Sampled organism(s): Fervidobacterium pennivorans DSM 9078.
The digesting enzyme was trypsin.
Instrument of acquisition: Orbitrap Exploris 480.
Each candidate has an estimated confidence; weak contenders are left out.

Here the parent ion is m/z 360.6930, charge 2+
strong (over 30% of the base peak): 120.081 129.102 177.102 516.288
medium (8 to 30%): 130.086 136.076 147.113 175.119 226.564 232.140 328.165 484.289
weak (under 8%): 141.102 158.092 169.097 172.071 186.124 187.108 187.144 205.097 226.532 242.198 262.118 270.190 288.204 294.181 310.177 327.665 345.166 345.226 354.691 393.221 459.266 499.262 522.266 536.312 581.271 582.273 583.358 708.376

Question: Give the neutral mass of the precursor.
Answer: Take the m/z, subtract 1.00728, multiply what remains by 2, and you get 719.371 Da.

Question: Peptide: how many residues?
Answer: Length: 7 residues.

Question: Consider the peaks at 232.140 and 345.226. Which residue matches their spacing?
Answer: The interval measures 113.086 and matches leucine or isoleucine (L/I), residue mass 113.084.

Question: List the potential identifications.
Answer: GFGNIGR (high, 98%)

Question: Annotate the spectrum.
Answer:
120.081: imm F
158.092: y1-NH3
172.071: internal GN
175.119: y1
177.102: a2
205.097: b2
232.140: y2
262.118: b3
345.226: y3
459.266: y4
499.262: y5-NH3
516.288: y5

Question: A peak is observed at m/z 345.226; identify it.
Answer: The signal at m/z 345.226 corresponds to y3, namely the last 3 residues (IGR), charge 1+.

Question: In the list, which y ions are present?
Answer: y1, y2, y3, y4 and y5.

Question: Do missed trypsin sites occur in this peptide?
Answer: No site was missed.

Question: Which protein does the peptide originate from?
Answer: Phosphoglycerate dehydrogenase-like oxidoreductase (Ferpe_0341, H9UAD9), residues 146 to 152.